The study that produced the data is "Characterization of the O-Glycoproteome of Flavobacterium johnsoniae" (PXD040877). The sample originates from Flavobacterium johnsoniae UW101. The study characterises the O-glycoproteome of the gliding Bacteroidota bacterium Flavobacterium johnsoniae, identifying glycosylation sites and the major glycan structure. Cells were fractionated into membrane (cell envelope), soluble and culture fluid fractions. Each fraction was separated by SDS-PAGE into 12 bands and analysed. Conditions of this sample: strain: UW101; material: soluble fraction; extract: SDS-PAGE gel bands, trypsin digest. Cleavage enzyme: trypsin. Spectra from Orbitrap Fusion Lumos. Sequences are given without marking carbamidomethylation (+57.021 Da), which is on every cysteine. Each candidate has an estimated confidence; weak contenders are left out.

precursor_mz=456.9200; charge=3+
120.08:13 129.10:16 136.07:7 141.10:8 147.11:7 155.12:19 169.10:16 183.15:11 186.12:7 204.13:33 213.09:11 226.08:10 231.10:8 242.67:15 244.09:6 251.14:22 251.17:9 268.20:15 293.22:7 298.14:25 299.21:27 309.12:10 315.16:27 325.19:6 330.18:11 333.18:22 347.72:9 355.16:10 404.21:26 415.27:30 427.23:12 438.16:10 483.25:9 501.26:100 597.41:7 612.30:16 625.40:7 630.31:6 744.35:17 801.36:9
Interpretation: [+26.0157]-IKFPINEPAEGK (prob. 80%)
Observed mass: 1367.738 Da
Peak labels:
120.08 13 Imm-F
129.10 16 y1-H2O
136.07 7 unassigned
141.10 8 internal PA-CO
147.11 7 y1
155.12 19 unassigned
169.10 16 internal PA
183.15 11 unassigned
186.12 7 y2-H2O
204.13 33 y2
213.09 11 unassigned
226.08 10 internal NE-H2O
231.10 8 unassigned
242.67 15 unassigned
244.09 6 internal NE
251.14 22 y5^2
251.17 9 b2-NH3
268.20 15 b2
293.22 7 unassigned
298.14 25 internal EPA
299.21 27 unassigned
309.12 10 unassigned
315.16 27 y3-H2O
325.19 6 internal PIN
330.18 11 unassigned
333.18 22 y3
347.72 9 unassigned
355.16 10 internal PAEG
404.21 26 y4
415.27 30 b3
427.23 12 unassigned
438.16 10 unassigned
483.25 9 y5-H2O
501.26 100 y5
597.41 7 a5
612.30 16 y6-H2O
625.40 7 b5
630.31 6 y6
744.35 17 y7
801.36 9 unassigned